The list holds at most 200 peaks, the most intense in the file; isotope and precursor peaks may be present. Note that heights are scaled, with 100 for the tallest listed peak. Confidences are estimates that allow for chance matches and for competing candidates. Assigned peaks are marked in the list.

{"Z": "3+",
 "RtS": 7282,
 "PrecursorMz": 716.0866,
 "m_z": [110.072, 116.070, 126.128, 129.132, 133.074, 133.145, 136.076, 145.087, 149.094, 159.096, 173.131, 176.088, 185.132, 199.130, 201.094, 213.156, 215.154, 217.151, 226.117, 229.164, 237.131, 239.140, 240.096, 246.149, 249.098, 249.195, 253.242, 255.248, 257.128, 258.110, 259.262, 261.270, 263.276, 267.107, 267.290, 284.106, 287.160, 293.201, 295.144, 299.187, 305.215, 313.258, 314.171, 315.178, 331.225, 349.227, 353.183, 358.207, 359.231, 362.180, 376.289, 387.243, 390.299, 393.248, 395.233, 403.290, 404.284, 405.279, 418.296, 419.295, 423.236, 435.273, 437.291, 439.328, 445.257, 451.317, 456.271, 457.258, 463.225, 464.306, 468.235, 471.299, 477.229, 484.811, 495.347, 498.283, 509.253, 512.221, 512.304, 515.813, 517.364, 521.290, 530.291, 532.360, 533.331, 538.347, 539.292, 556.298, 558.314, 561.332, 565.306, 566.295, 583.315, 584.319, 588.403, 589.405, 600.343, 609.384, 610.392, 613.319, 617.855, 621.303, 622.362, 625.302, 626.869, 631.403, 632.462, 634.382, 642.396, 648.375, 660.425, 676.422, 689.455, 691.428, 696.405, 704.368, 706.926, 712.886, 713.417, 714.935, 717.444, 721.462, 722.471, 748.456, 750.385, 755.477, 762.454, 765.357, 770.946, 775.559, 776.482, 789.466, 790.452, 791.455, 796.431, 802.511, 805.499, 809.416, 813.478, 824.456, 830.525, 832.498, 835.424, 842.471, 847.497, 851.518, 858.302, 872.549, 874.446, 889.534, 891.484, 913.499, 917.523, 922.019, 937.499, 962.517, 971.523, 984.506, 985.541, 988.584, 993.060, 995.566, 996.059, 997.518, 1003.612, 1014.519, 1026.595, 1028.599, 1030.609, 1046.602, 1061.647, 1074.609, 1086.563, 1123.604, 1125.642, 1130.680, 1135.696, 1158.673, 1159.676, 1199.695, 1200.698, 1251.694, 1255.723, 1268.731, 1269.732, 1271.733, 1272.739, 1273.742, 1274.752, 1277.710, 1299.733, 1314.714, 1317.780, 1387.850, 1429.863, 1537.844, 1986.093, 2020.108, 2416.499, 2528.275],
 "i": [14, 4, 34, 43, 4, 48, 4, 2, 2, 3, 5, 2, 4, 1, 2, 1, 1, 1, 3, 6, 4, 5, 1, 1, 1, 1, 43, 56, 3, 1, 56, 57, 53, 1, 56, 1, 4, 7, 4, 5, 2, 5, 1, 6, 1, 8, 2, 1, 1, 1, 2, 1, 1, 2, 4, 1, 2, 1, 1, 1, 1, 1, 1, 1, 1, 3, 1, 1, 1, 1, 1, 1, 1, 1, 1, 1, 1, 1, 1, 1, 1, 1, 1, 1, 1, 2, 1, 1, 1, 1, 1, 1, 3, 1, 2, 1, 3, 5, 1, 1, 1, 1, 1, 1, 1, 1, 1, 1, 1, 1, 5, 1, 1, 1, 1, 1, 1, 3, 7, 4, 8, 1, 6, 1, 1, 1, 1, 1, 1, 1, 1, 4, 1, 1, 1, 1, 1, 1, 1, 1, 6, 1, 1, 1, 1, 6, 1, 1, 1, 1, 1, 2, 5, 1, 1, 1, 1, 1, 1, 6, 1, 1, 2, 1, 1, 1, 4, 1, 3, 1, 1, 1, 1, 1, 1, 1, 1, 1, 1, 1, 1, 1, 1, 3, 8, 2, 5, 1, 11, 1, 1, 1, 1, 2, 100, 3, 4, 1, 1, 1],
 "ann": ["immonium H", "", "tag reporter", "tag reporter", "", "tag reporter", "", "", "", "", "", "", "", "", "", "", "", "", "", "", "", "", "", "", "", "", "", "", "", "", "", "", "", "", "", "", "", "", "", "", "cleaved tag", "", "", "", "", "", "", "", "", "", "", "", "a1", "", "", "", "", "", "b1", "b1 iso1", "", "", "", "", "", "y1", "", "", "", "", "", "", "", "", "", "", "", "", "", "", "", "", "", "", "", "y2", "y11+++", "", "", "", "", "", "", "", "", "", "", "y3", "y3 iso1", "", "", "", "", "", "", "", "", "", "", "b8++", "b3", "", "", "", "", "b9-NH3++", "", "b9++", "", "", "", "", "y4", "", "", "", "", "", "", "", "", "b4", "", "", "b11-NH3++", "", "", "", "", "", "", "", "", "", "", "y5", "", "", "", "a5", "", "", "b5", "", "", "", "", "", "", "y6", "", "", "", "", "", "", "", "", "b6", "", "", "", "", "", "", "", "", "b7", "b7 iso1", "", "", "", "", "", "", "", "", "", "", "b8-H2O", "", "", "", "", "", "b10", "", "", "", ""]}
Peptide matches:
- [TMTpro]-LLEEQLQHEIASK[TMTpro] (prob. 90%)
Mods: a TMTpro tag on the N-terminus and a TMTpro tag on K13
Chemical formula: C83[13C]14H162N20[15N]4O29
Monoisotopic mass: 2145.2291 Da
Explained intensity: 23%
Order not shown by the fragments: none
Probably mixed in: [TMTpro]-VLAELPQSLR, 2+, precursor 715.44. Ions: 517.364: b2; 588.403: b3; 600.343: y5; 717.444: b4; 830.525: b5; 842.471: y7; 1026.595: y9

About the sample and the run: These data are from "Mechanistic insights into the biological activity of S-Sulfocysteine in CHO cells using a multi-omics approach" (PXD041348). The biological source of the sample is Cricetulus griseus. The sample: run type: fraction series; strain: CHO-K1 GS; material: cells; extract: tryptic peptides, high pH reversed-phase fraction; fraction: fraction 3. Enzymatic digestion was performed using trypsin. The measurements were made on timsTOF Pro.